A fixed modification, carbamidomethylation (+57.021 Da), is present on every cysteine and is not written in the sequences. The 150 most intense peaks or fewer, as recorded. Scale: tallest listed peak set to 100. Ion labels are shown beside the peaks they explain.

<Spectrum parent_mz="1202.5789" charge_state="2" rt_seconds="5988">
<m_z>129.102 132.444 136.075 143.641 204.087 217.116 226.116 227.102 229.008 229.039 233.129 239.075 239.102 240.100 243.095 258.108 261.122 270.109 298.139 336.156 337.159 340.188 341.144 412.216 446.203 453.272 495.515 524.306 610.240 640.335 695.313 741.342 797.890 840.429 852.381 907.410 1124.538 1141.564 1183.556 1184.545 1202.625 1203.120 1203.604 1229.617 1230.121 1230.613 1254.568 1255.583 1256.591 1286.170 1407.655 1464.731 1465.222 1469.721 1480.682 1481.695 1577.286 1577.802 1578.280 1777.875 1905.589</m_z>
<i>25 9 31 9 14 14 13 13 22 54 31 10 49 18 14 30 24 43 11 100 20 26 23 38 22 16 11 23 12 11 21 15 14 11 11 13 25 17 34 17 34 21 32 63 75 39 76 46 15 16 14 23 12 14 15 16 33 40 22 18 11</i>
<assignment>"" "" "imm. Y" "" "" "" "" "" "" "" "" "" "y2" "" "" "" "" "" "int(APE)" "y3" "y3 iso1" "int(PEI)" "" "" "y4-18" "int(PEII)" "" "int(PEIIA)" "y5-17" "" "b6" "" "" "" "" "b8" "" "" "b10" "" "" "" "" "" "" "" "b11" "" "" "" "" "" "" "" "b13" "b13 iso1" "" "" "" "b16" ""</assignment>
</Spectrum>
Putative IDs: {"KTFCGTPDYIAPEIIAYQPYG": "90%"}
Molecular formula: C112H162N24O33S; Intensity explained: 33%

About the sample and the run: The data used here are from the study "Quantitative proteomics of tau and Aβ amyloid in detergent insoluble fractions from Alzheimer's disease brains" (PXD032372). The material is from Homo sapiens. Experimental condition: material: frontal cortex; clinical group: Alzheimer's disease. Cleavage enzyme: Lys-N. Recorded with HCD fragmentation (instrument: Orbitrap Eclipse).